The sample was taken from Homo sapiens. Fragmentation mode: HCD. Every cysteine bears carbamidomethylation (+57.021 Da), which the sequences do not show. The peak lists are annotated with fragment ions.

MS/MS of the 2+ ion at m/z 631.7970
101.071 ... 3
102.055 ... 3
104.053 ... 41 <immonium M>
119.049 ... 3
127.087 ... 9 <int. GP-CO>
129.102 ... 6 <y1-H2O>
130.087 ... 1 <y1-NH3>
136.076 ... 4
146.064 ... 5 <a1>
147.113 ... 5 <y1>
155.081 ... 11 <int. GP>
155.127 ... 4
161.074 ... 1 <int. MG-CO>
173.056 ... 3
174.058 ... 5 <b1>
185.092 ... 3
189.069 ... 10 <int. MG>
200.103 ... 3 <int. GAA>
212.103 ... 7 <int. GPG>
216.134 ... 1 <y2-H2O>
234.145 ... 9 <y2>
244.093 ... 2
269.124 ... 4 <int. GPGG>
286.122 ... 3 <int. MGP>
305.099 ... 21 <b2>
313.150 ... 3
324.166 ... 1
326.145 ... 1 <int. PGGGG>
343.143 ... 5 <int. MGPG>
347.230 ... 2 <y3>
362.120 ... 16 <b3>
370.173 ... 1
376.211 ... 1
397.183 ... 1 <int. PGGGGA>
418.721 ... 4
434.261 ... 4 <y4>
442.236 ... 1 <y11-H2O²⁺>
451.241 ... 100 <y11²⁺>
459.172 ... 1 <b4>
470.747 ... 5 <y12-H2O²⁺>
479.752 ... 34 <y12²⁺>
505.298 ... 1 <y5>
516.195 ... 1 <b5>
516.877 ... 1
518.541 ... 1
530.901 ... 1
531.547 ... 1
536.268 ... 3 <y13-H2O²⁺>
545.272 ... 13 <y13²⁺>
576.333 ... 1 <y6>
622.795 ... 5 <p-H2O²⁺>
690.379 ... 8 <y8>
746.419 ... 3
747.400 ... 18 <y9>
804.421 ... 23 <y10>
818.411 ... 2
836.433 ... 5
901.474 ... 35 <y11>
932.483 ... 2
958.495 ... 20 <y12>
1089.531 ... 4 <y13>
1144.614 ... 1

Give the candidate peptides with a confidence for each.
(+42.01)-MMGPGGGGAASLSK
Posterior probability: 0.99

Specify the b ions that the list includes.
b1, b2, b3, b4 and b5.